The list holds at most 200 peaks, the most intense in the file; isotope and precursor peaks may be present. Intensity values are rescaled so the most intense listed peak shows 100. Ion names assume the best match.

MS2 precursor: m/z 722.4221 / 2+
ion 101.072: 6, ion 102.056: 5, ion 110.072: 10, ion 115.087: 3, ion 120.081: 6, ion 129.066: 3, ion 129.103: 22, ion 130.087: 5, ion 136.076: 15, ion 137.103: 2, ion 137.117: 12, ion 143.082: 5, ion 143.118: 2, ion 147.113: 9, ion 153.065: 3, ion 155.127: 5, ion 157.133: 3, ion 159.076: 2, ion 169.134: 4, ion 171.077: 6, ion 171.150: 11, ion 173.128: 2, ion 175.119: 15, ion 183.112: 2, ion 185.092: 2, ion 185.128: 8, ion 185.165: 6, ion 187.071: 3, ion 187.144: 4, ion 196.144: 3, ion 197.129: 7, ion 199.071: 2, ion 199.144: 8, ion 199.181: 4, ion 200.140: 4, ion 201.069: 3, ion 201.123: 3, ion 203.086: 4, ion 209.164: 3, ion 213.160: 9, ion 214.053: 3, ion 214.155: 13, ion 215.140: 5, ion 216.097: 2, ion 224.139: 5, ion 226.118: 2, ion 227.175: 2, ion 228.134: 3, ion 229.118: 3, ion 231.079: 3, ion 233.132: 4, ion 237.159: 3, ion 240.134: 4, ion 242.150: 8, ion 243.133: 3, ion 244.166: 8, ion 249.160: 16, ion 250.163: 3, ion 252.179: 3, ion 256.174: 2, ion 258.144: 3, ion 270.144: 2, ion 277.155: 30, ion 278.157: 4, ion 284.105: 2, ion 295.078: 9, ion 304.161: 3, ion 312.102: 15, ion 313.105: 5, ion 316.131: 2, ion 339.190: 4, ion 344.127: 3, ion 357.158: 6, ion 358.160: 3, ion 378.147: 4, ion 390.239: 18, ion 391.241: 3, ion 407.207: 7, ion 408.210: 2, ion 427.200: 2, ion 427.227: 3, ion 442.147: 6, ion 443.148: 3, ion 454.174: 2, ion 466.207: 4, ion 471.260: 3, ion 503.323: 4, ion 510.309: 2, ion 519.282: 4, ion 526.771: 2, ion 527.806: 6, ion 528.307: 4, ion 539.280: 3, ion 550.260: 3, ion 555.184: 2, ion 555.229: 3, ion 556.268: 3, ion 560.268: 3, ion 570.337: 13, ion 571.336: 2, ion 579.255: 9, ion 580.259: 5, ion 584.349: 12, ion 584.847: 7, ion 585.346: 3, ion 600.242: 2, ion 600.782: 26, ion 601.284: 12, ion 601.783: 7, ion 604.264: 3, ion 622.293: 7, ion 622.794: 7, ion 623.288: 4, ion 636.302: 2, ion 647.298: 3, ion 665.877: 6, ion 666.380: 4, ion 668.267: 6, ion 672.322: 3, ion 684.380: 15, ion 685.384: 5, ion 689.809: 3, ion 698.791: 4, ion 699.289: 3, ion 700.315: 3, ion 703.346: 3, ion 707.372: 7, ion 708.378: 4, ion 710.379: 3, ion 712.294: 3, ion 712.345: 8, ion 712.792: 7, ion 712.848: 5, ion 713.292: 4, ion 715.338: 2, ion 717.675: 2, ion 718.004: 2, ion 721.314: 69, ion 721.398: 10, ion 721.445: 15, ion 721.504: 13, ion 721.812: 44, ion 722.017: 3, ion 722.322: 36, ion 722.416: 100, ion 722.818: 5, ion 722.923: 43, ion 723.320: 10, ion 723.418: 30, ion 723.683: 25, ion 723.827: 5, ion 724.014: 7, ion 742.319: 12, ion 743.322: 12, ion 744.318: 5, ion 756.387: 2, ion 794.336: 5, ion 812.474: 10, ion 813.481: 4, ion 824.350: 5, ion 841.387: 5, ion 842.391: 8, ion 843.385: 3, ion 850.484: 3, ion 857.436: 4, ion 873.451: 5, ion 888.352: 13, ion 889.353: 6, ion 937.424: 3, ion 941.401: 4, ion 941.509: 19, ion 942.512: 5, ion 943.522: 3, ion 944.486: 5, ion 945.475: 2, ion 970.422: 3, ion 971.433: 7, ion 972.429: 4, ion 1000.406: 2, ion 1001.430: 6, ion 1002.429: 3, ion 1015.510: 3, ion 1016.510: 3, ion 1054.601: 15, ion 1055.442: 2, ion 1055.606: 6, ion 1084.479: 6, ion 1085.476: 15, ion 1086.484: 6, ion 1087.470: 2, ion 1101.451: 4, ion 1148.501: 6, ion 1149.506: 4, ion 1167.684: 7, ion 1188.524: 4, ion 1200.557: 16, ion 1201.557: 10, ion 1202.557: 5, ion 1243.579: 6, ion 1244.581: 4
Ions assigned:
175.119 y1 +R
570.337 y5
684.380 y6 +N
812.474 y7 +K
941.509 y8 +E
471.260 y8^2
1054.601 y9 +I
527.806 y9^2
1167.684 y10 +I
584.349 y10^2
665.877 y11^2 +Y
277.155 b2 +LY
390.239 b3 +I
503.323 b4 +I
249.160 a2
722.416 p^2
519.282 internal YIIE
102.056 immonium E
136.076 immonium Y
250.163 a2+i
278.157 b2+i
391.241 b3+i
528.307 y9^2+i
571.336 y5+i
584.847 y10^2+i
585.346 y10^2+2i
666.380 y11^2+i
685.384 y6+i
722.923 p^2+i
723.418 p^2+2i
813.481 y7+i
942.512 y8+i
943.522 y8+2i
1055.606 y9+i
Proposed sequence: LYIIEKNPNAIR - very high
Chemical formula: C66H110N18O18
Error: +3.5 ppm
Explained intensity: 30%
Bond coverage: 8 of 11
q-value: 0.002
Measured neutral mass: 1442.830 Da
Stretches of unproven order: P8-I11

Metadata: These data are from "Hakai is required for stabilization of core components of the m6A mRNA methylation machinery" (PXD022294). The sample derives from Drosophila melanogaster. Recorded for this sample: strain: S2R+; material: cells; silac mix: Hakai knockdown (heavy) vs lacZ control knockdown (light), forward. Enzyme used for proteolysis: trypsin. The instrument in this experiment was Q Exactive Plus; ions were fragmented by HCD.